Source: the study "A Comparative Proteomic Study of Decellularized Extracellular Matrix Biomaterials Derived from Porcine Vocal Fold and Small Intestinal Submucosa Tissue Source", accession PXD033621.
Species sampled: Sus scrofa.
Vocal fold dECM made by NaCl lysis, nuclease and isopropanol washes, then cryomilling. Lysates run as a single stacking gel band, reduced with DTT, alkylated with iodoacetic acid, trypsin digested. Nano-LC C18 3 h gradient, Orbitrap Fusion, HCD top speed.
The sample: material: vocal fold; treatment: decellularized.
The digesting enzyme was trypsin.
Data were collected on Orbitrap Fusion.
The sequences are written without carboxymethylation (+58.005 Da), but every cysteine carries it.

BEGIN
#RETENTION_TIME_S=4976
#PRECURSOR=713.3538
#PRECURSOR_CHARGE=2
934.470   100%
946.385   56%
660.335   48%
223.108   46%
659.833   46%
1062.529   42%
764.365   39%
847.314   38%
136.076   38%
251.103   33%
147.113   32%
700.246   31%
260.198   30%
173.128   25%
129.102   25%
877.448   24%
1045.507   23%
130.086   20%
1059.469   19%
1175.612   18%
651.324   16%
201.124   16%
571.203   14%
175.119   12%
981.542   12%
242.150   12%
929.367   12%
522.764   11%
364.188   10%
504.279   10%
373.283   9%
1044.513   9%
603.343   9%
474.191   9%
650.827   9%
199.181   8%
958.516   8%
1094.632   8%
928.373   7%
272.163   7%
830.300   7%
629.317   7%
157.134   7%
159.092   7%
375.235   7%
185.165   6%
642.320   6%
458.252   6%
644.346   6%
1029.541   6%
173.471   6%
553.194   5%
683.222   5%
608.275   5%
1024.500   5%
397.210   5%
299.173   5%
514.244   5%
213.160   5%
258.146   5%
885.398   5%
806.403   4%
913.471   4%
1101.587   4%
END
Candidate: SYLQGLCVESLR (prob. 99%)
PTMs: only the fixed ones
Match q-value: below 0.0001
Measured neutral mass: 1424.693 Da
Peak annotations:
y8 934.470
a2 223.108
y9 1062.529
y6 764.365
immonium Y 136.076
b2 251.103
int SL-CO 173.128
y7 877.448
y9-NH3 1045.507
y10 1175.612
int SL 201.124
y1 175.119
int LQ 242.150
y9-H2O++ 522.764
b3 364.188
y4 504.279
y9-H2O 1044.513
y5 603.343
y3 375.235
b6-H2O 644.346
int LQG 299.173